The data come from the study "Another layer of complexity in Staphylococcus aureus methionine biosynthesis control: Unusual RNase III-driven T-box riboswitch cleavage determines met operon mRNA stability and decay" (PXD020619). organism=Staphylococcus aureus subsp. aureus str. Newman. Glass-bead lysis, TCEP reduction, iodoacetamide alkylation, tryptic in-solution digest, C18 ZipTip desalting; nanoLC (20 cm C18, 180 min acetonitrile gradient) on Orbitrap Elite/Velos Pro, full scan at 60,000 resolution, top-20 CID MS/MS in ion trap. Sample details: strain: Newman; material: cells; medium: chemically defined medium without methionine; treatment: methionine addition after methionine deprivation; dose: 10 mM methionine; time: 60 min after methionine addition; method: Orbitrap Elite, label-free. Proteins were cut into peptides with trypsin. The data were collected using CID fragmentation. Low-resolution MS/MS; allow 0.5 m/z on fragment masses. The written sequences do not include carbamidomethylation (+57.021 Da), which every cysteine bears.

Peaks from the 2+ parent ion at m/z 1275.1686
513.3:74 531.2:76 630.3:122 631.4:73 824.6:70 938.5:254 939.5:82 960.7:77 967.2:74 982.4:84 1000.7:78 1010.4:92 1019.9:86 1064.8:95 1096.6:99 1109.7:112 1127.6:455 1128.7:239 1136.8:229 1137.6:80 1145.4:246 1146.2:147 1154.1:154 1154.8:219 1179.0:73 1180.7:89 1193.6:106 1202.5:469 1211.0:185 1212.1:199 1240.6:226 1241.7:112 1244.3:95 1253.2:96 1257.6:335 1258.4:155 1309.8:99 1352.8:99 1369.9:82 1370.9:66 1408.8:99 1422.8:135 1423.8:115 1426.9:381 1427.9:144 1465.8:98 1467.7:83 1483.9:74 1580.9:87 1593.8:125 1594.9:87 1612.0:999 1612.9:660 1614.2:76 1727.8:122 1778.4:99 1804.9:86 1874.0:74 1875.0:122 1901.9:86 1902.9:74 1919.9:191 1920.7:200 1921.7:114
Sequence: IEAAQYFDGKGEIPREDVATVLK
Assignment confidence: secure, 99%
Modified residues: none; Calculated mass: 2548.3173 Da; Precursor mass error: +2.1 ppm; Intensity explained: 60%; Backbone bonds with an ion: 12 of 22; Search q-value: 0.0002; Protein: Uncharacterized protein (NWMN_2048, A0A0H3KI18); Organism: Staphylococcus aureus; Neutral mass: 2548.323 Da; Stretches of unproven order: I1-E2, A3-Q5, F7-D8, G9-K10, P14-E16, A19-L22
Peak annotations: b5 (513.3), y5 (531.2), y6 (630.3), b8 (938.5), b8 M+1 (939.5), b17(2+) (960.7), y10-H2O or y20-H2O(2+) (1109.7), y10 (1127.6), y10 M+1 (1128.7), y21(2+) (1154.1), b11 (1180.7), b22(2+) (1202.5), y11 (1240.6), y11 M+1 (1241.7), b12 (1309.8), y12-NH3 (1352.8), y12 (1369.9), y12 M+1 (1370.9), y13-H2O (1408.8), b13 (1422.8), b13 M+1 (1423.8), y13 (1426.9), y13 M+1 (1427.9), y15 (1612.0), y15 M+1 (1612.9), b16 (1804.9), y17 (1874.0), b17-H2O (1901.9), b17 (1919.9), b17 M+1 (1920.7)